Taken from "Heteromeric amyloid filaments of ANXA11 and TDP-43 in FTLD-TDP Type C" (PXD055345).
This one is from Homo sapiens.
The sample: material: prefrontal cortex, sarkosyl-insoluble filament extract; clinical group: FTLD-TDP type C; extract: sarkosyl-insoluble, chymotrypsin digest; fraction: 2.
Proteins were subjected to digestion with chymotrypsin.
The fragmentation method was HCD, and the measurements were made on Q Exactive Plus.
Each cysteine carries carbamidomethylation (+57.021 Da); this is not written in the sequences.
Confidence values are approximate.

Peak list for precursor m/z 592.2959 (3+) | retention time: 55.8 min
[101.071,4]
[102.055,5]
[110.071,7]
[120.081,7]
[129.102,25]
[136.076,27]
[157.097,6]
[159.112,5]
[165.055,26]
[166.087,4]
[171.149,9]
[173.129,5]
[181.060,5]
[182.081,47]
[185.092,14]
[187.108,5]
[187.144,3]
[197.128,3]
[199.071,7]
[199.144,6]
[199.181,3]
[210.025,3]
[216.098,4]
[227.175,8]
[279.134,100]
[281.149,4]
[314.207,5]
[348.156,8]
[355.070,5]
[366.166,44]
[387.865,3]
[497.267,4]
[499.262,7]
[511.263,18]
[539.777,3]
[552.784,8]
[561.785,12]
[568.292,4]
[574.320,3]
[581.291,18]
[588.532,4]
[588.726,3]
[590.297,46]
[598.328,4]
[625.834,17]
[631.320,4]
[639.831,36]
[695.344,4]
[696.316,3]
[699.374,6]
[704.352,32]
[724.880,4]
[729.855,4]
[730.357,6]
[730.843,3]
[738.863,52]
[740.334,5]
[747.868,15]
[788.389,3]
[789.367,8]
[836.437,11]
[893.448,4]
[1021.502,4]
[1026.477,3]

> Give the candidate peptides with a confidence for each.
RGGLDVTHGQTGVESVY
Certainty: 99%

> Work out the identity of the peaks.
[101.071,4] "imm(Q)"
[102.055,5] "imm(E)"
[110.071,7] "imm(H)"
[120.081,7] "none"
[129.102,25] "internal GV-CO"
[136.076,27] "imm(Y)"
[157.097,6] "internal GV"
[159.112,5] "internal SV-CO"
[165.055,26] "none"
[166.087,4] "none"
[171.149,9] "none"
[173.129,5] "none"
[181.060,5] "none"
[182.081,47] "y(1)"
[185.092,14] "none"
[187.108,5] "internal SV"
[187.144,3] "none"
[197.128,3] "none"
[199.071,7] "none"
[199.144,6] "none"
[199.181,3] "none"
[210.025,3] "none"
[216.098,4] "none"
[227.175,8] "none"
[279.134,100] "none"
[281.149,4] "y(2)"
[314.207,5] "none"
[348.156,8] "none"
[355.070,5] "none"
[366.166,44] "none"
[387.865,3] "none"
[497.267,4] "none"
[499.262,7] "b(5)"
[511.263,18] "b(10)²⁺"
[539.777,3] "none"
[552.784,8] "b(11)-H2O²⁺"
[561.785,12] "b(11)²⁺"
[568.292,4] "none"
[574.320,3] "none"
[581.291,18] "b(12)-H2O²⁺"
[588.532,4] "none"
[588.726,3] "none"
[590.297,46] "b(12)²⁺"
[598.328,4] "b(6)"
[625.834,17] "none"
[631.320,4] "b(13)-NH3²⁺"
[639.831,36] "b(13)²⁺"
[695.344,4] "b(14)-H2O²⁺"
[696.316,3] "none"
[699.374,6] "b(7)"
[704.352,32] "b(14)²⁺"
[724.880,4] "none"
[729.855,4] "none"
[730.357,6] "none"
[730.843,3] "none"
[738.863,52] "b(15)-H2O²⁺"
[740.334,5] "none"
[747.868,15] "b(15)²⁺"
[788.389,3] "b(16)-H2O²⁺"
[789.367,8] "none"
[836.437,11] "b(8)"
[893.448,4] "none"
[1021.502,4] "none"
[1026.477,3] "none"

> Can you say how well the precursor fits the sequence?
Theoretical m/z = 592.2955, thus error = +0.7 ppm.

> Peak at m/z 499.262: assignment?
m/z 499.262 represents b(5), namely the first 5 residues (RGGLD), charge 1+.

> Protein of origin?
Rap1 GTPase-activating protein 2 (RAP1GAP2, Q684P5), residues 307 to 323.